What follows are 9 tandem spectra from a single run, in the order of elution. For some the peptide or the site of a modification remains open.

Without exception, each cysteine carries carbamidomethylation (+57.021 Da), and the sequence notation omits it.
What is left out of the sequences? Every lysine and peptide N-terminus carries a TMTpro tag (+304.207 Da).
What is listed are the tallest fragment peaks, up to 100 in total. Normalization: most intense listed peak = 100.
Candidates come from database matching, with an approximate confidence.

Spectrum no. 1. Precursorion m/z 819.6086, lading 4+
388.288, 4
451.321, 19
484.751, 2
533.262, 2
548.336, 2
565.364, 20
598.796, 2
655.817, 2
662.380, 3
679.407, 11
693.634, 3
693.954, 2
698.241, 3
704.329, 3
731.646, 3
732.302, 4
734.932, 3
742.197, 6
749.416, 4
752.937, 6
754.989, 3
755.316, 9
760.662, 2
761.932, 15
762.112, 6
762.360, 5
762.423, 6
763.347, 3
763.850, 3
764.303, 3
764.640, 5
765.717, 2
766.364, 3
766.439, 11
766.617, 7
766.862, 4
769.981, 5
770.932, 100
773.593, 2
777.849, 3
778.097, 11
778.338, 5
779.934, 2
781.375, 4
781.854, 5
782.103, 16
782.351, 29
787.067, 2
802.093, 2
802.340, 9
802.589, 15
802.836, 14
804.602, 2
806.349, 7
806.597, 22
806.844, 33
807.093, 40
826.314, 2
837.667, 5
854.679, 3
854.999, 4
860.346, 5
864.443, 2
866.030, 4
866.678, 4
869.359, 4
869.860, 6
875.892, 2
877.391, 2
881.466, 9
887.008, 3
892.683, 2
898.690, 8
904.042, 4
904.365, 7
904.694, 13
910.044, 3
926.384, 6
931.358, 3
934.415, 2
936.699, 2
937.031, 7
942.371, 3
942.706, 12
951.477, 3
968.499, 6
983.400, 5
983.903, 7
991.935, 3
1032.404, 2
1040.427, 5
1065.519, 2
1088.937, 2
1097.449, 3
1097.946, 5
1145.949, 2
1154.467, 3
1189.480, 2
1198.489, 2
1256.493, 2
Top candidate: RVHS[Phospho]NSS[Phospho]NYNNNNNNNSDSNNK
Confidence in the match: 40%
Alternatives: RVHSNS[Phospho]S[Phospho]NYNNNNNNNSDSNNK (25%); RVHS[Phospho]NSSNY[Phospho]NNNNNNNSDSNNK (10%); RVHSNS[Phospho]SNY[Phospho]NNNNNNNSDSNNK (10%)
Measured neutral mass: 3274.405 Da
Peak labels (top candidate):
mz,ion
451.321,y1
484.751,y6++
533.262,b6++
548.336,y2-NH3
565.364,y2
598.796,y8++
655.817,y9++
662.380,y3-NH3
679.407,y3
693.954,b14+++
704.329,y10-NH3++
749.416,y4-NH3
755.316,b9++
763.347,b10-H3PO4++
763.850,b10-H3PO4++ iso1
766.439,y4
769.981,b16+++
860.346,b11-H2O++
864.443,b4
869.359,b11++
869.860,b11++ iso1
877.391,b12-H3PO4++
881.466,y5
904.365,b20+++
904.694,b20+++ iso1
926.384,b12++
934.415,b13-H3PO4++
942.371,b21+++
951.477,y6-NH3
968.499,y6
983.400,b13++
983.903,b13++ iso1
1040.427,b14++
1065.519,b6
1088.937,b15-NH3++
1097.449,b15++
1097.946,b15++ iso1
1145.949,b16-NH3++
1154.467,b16++
1189.480,b17-NH3++

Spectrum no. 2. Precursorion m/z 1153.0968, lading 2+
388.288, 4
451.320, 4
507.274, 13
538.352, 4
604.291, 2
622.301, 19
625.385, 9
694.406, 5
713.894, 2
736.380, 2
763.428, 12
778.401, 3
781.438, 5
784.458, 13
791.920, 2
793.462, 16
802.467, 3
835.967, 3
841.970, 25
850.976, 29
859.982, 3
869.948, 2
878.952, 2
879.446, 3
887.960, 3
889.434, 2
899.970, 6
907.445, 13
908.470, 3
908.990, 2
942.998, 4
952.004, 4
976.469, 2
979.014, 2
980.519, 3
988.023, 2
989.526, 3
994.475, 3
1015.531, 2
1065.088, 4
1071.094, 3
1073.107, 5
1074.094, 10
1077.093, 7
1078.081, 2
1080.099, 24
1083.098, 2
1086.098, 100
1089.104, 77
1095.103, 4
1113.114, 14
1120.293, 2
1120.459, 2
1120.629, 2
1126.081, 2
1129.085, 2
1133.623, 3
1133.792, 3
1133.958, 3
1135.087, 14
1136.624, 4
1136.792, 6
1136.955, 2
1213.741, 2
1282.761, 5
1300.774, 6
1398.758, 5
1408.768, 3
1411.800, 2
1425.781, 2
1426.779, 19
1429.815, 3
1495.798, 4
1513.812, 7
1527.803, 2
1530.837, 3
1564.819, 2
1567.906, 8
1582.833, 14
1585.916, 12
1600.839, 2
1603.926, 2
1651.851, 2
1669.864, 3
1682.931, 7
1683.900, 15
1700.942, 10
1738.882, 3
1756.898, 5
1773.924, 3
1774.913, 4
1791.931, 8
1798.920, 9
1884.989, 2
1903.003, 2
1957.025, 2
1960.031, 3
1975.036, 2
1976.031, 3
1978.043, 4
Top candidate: SDDRESKSS[Phospho]SSK
Confidence in the match: 95%
Error: +0.4 ppm
Intensity explained: 36%
Measured neutral mass: 2304.179 Da
Peak labels:
mz,ion
451.320,y1
507.274,b2
538.352,y2
604.291,b3-H2O
622.301,b3
625.385,y3
694.406,y4-H3PO4
713.894,b7++
778.401,b4
781.438,y5-H3PO4
791.920,b9-H3PO4++
793.462,y9-H3PO4++
850.976,y10-H3PO4++
878.952,b11-H3PO4++
879.446,a5
889.434,b5-H2O
899.970,y10++
907.445,b5
976.469,b6-H2O
994.475,b6
1213.741,y6-H3PO4
1300.774,y7-H3PO4
1398.758,y7
1408.768,b7-H2O
1426.779,b7
1429.815,y8-H3PO4
1495.798,b8-H2O
1513.812,b8
1527.803,y8
1582.833,b9-H3PO4
1585.916,y9-H3PO4
1669.864,b10-H3PO4
1683.900,y9
1700.942,y10-H3PO4
1756.898,b11-H3PO4
1798.920,y10

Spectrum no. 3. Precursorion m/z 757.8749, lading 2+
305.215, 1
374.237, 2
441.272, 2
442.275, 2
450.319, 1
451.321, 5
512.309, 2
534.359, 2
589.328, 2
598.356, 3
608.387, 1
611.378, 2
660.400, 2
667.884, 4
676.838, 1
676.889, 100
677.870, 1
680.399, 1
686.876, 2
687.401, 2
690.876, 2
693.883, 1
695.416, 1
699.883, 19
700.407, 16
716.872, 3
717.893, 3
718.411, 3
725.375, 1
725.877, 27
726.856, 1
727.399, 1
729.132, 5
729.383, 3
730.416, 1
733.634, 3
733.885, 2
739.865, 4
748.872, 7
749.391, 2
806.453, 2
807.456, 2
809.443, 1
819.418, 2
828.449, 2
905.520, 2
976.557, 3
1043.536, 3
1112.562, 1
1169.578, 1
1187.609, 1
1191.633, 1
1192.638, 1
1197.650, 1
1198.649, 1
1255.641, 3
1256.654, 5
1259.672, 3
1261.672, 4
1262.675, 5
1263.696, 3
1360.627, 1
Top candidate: S[Phospho]NTTEM[Oxidation]K
Confidence in the match: 90%
Error: +0.5 ppm
Intensity explained: 19%
Measured neutral mass: 1513.735 Da
Peak labels:
mz,ion
305.215,whole tag
451.321,y1
534.359,y2-CH4SO
589.328,b3-H3PO4
598.356,y2
725.877,prec-CH4SO++
727.399,y3
748.872,prec-H2O++
819.418,b5-H3PO4
828.449,y4
1043.536,y6

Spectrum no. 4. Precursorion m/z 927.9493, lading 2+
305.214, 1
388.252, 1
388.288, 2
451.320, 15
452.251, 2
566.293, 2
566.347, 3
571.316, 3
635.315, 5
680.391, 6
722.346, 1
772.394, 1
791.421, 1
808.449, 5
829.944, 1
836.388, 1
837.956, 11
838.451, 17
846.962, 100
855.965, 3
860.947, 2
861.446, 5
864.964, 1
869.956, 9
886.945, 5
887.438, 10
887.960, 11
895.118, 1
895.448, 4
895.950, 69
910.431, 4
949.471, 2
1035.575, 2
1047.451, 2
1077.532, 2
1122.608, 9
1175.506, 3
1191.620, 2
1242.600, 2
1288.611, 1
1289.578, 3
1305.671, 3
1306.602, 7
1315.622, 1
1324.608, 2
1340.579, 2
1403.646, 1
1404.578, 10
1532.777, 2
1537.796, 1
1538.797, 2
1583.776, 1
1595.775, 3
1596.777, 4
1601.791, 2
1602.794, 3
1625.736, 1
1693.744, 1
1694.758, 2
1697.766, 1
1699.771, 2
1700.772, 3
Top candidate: M[Oxidation]NS[Phospho]SNLQNDK
Confidence in the match: 98%
Error: +0.0 ppm
Intensity explained: 41%
Measured neutral mass: 1853.884 Da
Peak labels:
mz,ion
305.214,whole tag
451.320,y1
452.251,b1
566.293,b2
566.347,y2
635.315,b3-H3PO4
680.391,y3
722.346,b4-H3PO4
791.421,y4-NH3
808.449,y4
836.388,b5-H3PO4
895.950,prec-CH4SO++
949.471,b6-H3PO4
1035.575,y6
1047.451,b6
1077.532,b7-H3PO4
1122.608,y7
1175.506,b7
1191.620,y8-H3PO4
1305.671,y9-H3PO4
1306.602,b9-H3PO4
1340.579,b9-CH4SO
1403.646,y9
1404.578,b9

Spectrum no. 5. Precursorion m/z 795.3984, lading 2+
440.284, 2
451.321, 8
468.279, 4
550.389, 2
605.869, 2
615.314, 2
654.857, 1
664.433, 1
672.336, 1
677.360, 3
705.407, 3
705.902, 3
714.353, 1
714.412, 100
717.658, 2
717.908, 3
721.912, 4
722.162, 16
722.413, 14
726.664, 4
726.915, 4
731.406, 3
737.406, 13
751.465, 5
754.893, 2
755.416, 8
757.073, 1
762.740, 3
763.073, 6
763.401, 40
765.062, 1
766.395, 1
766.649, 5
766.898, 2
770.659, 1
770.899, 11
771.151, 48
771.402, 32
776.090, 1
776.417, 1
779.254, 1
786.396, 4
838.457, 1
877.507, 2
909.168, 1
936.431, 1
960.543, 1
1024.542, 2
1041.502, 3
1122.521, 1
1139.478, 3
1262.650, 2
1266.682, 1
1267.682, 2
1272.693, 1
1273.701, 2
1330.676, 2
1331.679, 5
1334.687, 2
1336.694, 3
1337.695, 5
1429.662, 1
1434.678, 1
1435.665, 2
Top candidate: YM[Oxidation]GS[Phospho]SNVK
Confidence in the match: 90%
Error: +0.3 ppm
Intensity explained: 19%
Measured neutral mass: 1588.782 Da
Peak labels:
mz,ion
440.284,a1
451.321,y1
468.279,b1
550.389,y2
615.314,b2
664.433,y3
672.336,b3
751.465,y4
763.401,prec-CH4SO++
786.396,prec-H2O++
877.507,y6-H3PO4
1024.542,y7-H3PO4
1041.502,b7-H3PO4
1122.521,y7
1139.478,b7

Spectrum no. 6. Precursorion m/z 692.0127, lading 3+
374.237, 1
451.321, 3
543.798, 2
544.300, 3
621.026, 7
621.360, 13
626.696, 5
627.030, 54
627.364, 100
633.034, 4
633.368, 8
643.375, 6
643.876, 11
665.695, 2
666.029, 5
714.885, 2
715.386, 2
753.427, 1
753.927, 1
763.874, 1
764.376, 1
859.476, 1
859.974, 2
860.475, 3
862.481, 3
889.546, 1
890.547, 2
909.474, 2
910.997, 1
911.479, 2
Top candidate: S[Phospho]NENTIISRGS[Phospho]K
Confidence in the match: 25%
Alternatives: S[Phospho]NENTIIS[Phospho]RGSK (15%); S[Phospho]NENT[Phospho]IISRGSK (5%); SNENT[Phospho]IISRGS[Phospho]K (5%); something else (50%)
Measured neutral mass: 2073.016 Da
Peak labels (top candidate):
mz,ion
451.321,y1

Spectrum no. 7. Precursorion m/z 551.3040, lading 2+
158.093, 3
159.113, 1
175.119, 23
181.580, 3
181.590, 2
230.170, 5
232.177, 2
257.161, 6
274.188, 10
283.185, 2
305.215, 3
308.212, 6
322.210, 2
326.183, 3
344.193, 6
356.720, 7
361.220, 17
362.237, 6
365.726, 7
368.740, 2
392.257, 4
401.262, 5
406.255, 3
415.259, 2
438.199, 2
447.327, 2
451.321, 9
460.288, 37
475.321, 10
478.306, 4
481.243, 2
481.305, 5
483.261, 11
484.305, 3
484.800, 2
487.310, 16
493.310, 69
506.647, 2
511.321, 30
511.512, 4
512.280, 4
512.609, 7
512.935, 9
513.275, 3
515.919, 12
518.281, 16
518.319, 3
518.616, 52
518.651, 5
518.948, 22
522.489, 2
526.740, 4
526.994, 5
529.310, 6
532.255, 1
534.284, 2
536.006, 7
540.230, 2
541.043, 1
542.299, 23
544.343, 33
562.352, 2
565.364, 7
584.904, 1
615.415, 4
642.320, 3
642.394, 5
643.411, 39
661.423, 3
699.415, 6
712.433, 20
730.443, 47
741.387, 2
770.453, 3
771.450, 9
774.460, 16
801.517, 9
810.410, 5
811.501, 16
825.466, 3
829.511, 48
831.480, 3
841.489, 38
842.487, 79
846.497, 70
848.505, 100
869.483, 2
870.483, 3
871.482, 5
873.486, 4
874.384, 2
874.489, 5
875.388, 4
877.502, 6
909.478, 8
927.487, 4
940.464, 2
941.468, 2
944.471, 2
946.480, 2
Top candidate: GIS[Phospho]VSVR
Confidence in the match: 99%
Error: +1.7 ppm
Intensity explained: 30%
Measured neutral mass: 1100.593 Da
Peak labels:
mz,ion
158.093,y1-NH3
175.119,y1
257.161,y2-NH3
274.188,y2
305.215,whole tag
344.193,y3-NH3
361.220,y3
362.237,b1
447.327,a2
460.288,y4
475.321,b2
529.310,y5-H3PO4
542.299,prec-H2O++
544.343,b3-H3PO4
642.320,b3
642.394,y6-H3PO4
643.411,b4-H3PO4
730.443,b5-H3PO4
741.387,b4
810.410,b5-H2O
829.511,b6-H3PO4
909.478,b6-H2O
927.487,b6

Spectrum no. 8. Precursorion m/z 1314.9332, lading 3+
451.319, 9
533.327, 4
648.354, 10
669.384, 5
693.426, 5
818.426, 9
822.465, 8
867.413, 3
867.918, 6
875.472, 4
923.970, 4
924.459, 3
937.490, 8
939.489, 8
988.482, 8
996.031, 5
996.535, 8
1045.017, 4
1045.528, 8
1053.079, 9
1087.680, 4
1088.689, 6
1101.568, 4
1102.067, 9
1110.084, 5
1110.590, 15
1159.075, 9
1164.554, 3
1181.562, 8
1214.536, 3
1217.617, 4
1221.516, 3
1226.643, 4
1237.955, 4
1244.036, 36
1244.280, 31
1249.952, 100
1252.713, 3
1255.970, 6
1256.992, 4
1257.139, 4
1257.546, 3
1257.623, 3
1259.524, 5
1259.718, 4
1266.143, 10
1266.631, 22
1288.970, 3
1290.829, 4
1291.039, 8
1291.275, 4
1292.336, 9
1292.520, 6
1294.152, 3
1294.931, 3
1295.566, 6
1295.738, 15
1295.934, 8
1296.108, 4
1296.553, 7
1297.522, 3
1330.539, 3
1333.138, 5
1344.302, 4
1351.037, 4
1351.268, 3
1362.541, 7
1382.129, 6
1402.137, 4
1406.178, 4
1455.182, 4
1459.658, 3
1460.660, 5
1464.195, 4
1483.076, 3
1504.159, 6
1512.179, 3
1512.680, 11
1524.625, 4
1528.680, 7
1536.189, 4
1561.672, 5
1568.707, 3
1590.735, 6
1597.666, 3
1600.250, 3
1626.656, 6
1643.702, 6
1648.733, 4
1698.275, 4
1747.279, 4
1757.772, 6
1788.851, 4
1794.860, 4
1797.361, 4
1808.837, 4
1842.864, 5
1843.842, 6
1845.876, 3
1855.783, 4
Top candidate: VEDEKQS[Phospho]NDIEILDS[Phospho]YDEDDENQK
Confidence in the match: 99%
Error: -0.6 ppm
Intensity explained: 27%
Measured neutral mass: 3941.778 Da
Peak labels:
mz,ion
451.319,y1
533.327,b2
648.354,b3
669.384,b6++
693.426,y3
818.426,b9-H3PO4++
822.465,y4
867.413,b9++
867.918,b9++ iso1
923.970,b10++
937.490,y5
939.489,b11-H3PO4++
988.482,b11++
996.031,b12-H3PO4++
996.535,b12-H3PO4++ iso1
1045.017,b12++
1045.528,b12++ iso1
1101.568,b13++
1102.067,b13++ iso1
1110.084,b14-H3PO4++
1159.075,b14++
1164.554,y7-NH3
1181.562,y7
1459.658,y9
1460.660,y9 iso1
1512.179,b20-H3PO4++
1512.680,b20-H3PO4++ iso1
1528.680,y10-H3PO4
1626.656,y10
1643.702,y11-H3PO4

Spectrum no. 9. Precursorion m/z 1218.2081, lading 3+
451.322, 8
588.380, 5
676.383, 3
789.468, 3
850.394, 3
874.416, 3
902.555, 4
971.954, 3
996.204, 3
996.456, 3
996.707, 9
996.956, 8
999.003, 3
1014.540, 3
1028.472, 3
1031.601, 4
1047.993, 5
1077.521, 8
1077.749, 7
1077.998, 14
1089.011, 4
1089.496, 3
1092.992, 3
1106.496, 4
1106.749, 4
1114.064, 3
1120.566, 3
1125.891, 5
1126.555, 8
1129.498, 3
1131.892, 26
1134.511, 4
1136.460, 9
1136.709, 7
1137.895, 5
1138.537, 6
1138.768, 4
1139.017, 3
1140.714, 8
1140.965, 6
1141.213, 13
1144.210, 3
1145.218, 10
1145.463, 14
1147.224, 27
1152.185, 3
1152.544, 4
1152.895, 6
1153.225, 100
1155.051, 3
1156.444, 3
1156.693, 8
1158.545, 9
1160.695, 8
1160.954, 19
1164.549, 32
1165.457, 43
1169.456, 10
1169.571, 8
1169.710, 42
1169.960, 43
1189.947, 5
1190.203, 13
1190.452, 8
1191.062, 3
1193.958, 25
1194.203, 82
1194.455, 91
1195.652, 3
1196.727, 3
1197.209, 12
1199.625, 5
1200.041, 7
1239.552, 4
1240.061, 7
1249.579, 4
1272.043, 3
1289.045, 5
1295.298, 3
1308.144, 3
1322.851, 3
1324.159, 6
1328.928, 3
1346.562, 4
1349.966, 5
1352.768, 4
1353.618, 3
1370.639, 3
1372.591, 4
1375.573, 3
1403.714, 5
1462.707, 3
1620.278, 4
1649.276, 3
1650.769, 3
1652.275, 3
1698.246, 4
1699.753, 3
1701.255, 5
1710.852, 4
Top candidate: LEEIIEENES[Phospho]HTERT[Phospho]EGDNFM[Oxidation]MSK
Confidence in the match: 45%
Alternatives: LEEIIEENESHT[Phospho]ERT[Phospho]EGDNFM[Oxidation]MSK (20%); LEEIIEENES[Phospho]HT[Phospho]ERTEGDNFM[Oxidation]MSK (10%); LEEIIEENES[Phospho]HT[Phospho]ERTEGDNFMM[Oxidation]SK (10%)
Measured neutral mass: 3651.602 Da
Peak labels (top candidate):
mz,ion
451.322,y1
676.383,b3
789.468,b4
902.555,b5
1031.601,b6
1077.521,y6
1089.011,b15-H3PO4++
1129.498,b15-NH3++
1140.965,y16-H3PO4++
1239.552,b18-H3PO4++
1240.061,b18-H3PO4++ iso1
1249.579,y8
1403.714,b9
1710.852,b12-H3PO4

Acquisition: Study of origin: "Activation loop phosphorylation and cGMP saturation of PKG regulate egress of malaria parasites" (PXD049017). Organism(s): Plasmodium falciparum 3D7. Recorded for this sample: strain: 3D7; material: schizonts; treatment: compound 2 for 2 h then washout for 15 min; extract: phosphopeptides (SMOAC TiO2 and Fe-NTA), high pH reversed-phase fraction; tmt mix: PKG-GFP control, pkg T695A and pkg T695E lines (rapamycin treated), 3 biological x 2 technical replicates; fraction: 4. Digestion of the proteins employed trypsin. Mass spectrometer: Orbitrap Eclipse. Fragmentation method: CID.